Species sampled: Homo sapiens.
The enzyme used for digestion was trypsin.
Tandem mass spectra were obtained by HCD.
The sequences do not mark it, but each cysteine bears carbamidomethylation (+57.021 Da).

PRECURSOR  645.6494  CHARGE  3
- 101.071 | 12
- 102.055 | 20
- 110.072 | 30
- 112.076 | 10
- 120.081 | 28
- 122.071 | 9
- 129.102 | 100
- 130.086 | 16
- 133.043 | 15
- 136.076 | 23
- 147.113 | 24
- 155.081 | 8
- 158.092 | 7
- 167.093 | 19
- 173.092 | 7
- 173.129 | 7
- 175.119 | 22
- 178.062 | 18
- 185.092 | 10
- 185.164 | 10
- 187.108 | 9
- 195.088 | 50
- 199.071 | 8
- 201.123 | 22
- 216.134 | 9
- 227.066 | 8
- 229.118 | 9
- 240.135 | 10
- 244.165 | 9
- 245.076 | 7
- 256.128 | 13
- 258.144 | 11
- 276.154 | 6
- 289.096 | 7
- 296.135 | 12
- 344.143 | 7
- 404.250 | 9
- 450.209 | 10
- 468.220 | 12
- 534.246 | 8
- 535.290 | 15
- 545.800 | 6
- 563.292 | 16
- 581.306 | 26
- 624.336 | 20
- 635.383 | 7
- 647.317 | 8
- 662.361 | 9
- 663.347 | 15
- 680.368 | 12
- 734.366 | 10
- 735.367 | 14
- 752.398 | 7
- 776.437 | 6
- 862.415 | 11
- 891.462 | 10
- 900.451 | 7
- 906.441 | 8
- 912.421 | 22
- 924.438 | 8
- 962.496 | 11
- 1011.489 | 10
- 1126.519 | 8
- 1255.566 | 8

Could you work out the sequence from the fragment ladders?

The precursor m/z of 645.6494 at charge 3+ translates to a neutral mass of 1933.926 Da.

y series, reading in from the C-terminus, initial value water plus a proton (19.018):
y1 147.113: +128.095 = K
y2 276.154: +129.041 = E
y3 404.250: +128.096 = K
y5 624.336: +220.086 = possibly G + Y
y6 752.398: +128.062 = Q
y7 912.421: +160.023 = C(+57.02)
y8 1011.489: +99.068 = V
y9 1126.519: +115.030 = D
y10 1255.566: +129.047 = E
Intact peptide (MH+) less the final y ion: 679.37 = unidentified residues

Starting from a proton (1.007), the b series reads from the N-terminus:
b2 195.088: +194.081 = possibly G + H
b3 296.135: +101.047 = T
b5 468.220: +172.085 = possibly A + T
b6 581.306: +113.086 = L/I
b7 680.368: +99.062 = V
b9 924.438: +244.070 = possibly D + E, or M(+15.99) + P

The steps fix (194.081 Da)T(172.085 Da)LVEDVCQ(220.086 Da)KEK, where a mass stands for residues that they leave open. L is written for L/I.

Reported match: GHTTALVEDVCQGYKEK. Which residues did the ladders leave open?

194.081 = GH (calculated 194.080)
172.085 = TA (calculated 172.085)
220.086 = GY (calculated 220.085)
The whole peptide comes to 1933.920 Da, against 1933.926 measured.

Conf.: secure
Annotation: [(101.071, "imm(Q)"), (102.055, "imm(E)"), (110.072, "imm(H)"), (129.102, "y1-H2O+"), (130.086, "y1-NH3+"), (133.043, "imm(C(cam))"), (136.076, "imm(Y)"), (147.113, "y1+"), (155.081, "internal TA-H2O"), (167.093, "a2+"), (173.092, "internal TA"), (195.088, "b2+"), (201.123, "internal VE-CO"), (227.066, "internal ED-H2O"), (229.118, "internal VE"), (245.076, "internal ED"), (258.144, "y2-H2O+"), (276.154, "y2+"), (289.096, "internal CQ"), (296.135, "b3+"), (344.143, "internal VED"), (404.250, "y3+"), (450.209, "b5-H2O+"), (468.220, "b5+"), (563.292, "b6-H2O+"), (581.306, "b6+"), (624.336, "y5+"), (662.361, "b7-H2O+"), (680.368, "b7+"), (734.366, "y12++"), (735.367, "y6-NH3+"), (752.398, "y6+"), (862.415, "y15-NH3++"), (906.441, "b9-H2O+"), (912.421, "y7+"), (924.438, "b9+"), (1011.489, "y8+"), (1126.519, "y9+"), (1255.566, "y10+")]